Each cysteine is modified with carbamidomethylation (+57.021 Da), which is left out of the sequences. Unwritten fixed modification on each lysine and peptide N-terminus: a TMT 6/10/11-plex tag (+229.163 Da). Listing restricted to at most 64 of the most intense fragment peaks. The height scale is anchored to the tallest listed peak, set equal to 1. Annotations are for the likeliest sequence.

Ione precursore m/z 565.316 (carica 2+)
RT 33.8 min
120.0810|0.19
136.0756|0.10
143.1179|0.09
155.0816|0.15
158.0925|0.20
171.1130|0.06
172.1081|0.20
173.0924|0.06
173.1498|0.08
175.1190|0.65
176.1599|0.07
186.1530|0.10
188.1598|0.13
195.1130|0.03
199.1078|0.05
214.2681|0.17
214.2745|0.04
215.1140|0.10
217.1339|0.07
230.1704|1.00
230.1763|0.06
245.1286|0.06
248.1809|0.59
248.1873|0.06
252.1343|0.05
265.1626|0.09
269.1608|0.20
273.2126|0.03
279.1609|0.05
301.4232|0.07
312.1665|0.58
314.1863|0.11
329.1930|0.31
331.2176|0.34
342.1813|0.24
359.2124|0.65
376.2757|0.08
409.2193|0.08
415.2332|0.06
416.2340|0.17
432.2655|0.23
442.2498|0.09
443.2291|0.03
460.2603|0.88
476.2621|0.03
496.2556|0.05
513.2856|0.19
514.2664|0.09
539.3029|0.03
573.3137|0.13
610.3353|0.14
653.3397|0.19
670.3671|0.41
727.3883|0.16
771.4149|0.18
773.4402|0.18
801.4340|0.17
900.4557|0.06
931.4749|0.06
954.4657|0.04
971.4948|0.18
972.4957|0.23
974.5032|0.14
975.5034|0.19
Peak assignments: cleaved tag 230.1704, b2 460.2603, y1 175.1190, b1 359.2124, y3-NH3 312.1665, y6 670.3671, a1 331.2176, y3 329.1930, internal-PPF 342.1813, a2 432.2655, y1-NH3 158.0925, imm. F 120.0810, y6-NH3 653.3397, a5 773.4402, y7 771.4149, b5 801.4340, internal-PG 155.0816, y5 573.3137, y2-NH3 215.1140, b2-H2O 442.2498, internal-PF-CO 217.1339, internal-PF 245.1286, internal-TP-CO 171.1130, internal-TP 199.1078, internal-PPFPG 496.2556, internal-PP 195.1130, internal-TPPF 443.2291, y4 476.2621, b3-H2O 539.3029
Suggested sequence: ETPPFPGR 99%
PTMs: only the fixed ones; Molecular formula: C49[13C]4H81N12[15N]O14; Theoretical neutral mass: 1128.6130 Da; Cleavages seen: 6 of 7; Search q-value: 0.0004; Residues whose order the peaks leave open: P6-G7

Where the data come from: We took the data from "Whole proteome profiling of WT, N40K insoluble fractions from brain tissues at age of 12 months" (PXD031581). The specimen is from Mus musculus. Experimental condition: run type: fraction series; material: hippocampus; time: 12 months of age; extract: RIPA-insoluble fraction (8 M urea, 2% SDS); tmt mix: wild type and N40K transgenic; fraction: 33. Proteolysis: trypsin. Which instrument and fragmentation? Q Exactive HF and HCD.